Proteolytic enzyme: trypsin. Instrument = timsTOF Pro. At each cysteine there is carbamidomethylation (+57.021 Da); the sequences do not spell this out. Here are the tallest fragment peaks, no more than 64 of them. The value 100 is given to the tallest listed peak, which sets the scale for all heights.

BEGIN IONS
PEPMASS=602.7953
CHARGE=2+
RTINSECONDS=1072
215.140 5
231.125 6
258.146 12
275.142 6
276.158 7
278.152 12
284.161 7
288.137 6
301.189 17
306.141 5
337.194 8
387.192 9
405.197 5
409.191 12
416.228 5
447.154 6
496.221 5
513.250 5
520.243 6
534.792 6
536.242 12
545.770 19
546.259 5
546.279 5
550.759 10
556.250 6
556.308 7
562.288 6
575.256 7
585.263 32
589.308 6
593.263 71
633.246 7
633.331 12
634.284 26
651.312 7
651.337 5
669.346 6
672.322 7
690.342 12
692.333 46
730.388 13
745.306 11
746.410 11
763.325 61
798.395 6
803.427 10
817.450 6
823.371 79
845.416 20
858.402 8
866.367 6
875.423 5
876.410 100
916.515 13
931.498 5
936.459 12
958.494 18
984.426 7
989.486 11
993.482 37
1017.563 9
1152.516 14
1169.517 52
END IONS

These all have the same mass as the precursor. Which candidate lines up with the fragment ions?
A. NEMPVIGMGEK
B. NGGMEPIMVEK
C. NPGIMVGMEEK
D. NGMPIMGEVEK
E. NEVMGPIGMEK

Best fit: C

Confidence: firm
Peak annotations: y7 (823.371); y5 (593.263); y6 (692.333); y9 (993.482); y10^2 (545.770); y8 (936.459); y2-H2O (258.146); y4 (536.242); y3-H2O (387.192); y5-H2O (575.256); y2 (276.158); internal-GMEE (447.154); b7 (669.346); internal-MVG (288.137); b5-NH3 (496.221); b7-H2O (651.337); y3 (405.197); b5 (513.250)